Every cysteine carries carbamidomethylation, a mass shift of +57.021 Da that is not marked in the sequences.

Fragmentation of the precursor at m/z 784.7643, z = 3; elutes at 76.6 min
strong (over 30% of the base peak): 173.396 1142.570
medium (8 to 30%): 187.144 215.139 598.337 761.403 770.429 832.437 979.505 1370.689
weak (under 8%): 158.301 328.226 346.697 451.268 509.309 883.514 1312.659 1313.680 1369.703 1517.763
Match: TLIPVVAAAFGGIYFAYFYLR - 99%
PTMs: none; Molecular formula: C119H170N24O26; Precursor error: -0.3 ppm; Intensity explained: 51%; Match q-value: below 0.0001; Order not shown by the fragments: T1-L2, P4-F10, G12-I13, Y19-R21
Ions assigned: 1142.570 (y8) | 979.505 (y7) | 832.437 (y6) | 761.403 (y5) | 215.139 (b2) | 187.144 (a2) | 598.337 (y4) | 451.268 (y3) | 509.309 (int(PVVAAA)) | 328.226 (b3) | 1369.703 (y11) | 1312.659 (y10)

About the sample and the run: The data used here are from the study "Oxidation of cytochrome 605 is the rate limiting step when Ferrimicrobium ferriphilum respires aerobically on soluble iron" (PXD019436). Sample source (organism): Ferrimicrobium acidiphilum DSM 19497. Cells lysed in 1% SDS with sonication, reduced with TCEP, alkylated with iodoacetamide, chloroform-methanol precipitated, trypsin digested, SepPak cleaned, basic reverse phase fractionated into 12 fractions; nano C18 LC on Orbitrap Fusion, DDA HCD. Experimental condition: run type: fraction series; strain: DSM 19497; material: cells; fraction: basic reverse phase fraction 01. Enzymatic digestion was performed using trypsin. Tandem mass spectra were obtained on Orbitrap Fusion by means of HCD fragmentation.